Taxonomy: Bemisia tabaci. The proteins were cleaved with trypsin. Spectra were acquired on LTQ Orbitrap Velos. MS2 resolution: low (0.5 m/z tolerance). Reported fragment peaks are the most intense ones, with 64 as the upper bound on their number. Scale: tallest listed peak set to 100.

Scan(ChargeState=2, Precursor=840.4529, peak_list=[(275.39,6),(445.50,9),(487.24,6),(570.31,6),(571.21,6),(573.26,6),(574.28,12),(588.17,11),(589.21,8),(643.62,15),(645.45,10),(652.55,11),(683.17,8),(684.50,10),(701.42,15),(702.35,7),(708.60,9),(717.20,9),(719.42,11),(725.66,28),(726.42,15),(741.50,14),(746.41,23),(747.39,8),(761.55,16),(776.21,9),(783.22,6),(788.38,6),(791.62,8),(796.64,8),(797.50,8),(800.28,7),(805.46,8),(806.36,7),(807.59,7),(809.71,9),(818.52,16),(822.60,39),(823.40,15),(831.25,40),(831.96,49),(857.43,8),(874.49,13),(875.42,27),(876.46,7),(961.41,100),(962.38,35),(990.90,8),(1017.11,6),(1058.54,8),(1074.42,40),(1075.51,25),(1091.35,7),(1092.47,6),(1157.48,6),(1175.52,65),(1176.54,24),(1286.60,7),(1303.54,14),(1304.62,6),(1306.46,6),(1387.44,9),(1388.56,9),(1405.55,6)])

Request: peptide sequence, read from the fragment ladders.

Given a precursor m/z of 840.4529 and a charge of 2+, the neutral mass equals 1678.891 Da.

y series, read from the C-terminus, starting from water plus a proton (19.018):
y? 574.28: +555.26 = residues not identified by this step
y? 645.45: +71.17 = A
y? 746.41: +100.96 = T
y? 874.49: +128.08 = K/Q
y? 961.41: +86.92 = S
y? 1074.42: +113.01 = L/I
y? 1175.52: +101.10 = T
y? 1303.54: +128.02 = K/Q
Gap between the last y ion and the whole peptide (MH+): 376.36 = residues not identified by this step

b series read N-terminus first; origin at a proton (1.007):
b? 719.42: +718.41 = residues not identified by this step
b? 1306.46: +587.04 = residues not identified by this step
b? 1405.55: +99.09 = V
Step from the final b ion to the whole peptide (MH+ - H2O): 256.34 = a mass that would fit K/Q + K/Q

The complement of y 574.28 lies 199.83 from b 1306.46: a gap, perhaps A + E, or L/I + S, or T + V

Putting the steps together: [gap 376.36](K/Q)TLS(K/Q)TA[gap 199.83]V[gap 256.34]. This is not a full sequence. Mass does not tell L from I, so L stands for either.

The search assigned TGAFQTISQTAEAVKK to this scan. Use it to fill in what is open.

The gap of 376.36 is TGAF, calculated 376.175.
The gap of 199.83 is EA, calculated 200.080.
The gap of 256.34 is KK, calculated 256.190.
Its calculated mass is 1678.889 Da, and the precursor gives 1678.891.

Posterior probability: 99%
Matched peaks: y5 at 574.28; y6 at 645.45; y7 at 746.41; y8 at 874.49; y9 at 961.41; y10 at 1074.42; y11 at 1175.52; y12 at 1303.54; y12 2+ at 652.55; y14 2+ at 761.55; b7 at 719.42; b13 at 1306.46; b14 at 1405.55; y8-NH3 at 857.43; y11-H2O at 1157.48; y12-NH3 at 1286.60; b5-H2O at 487.24; b6-H2O at 588.17; b7-H2O at 701.42; b8-H2O at 788.38; precursor-H2O 2+ at 831.25; y7 isotope at 747.39; y9 isotope at 962.38; y10 isotope at 1075.51; y11 isotope at 1176.54; y12 isotope at 1304.62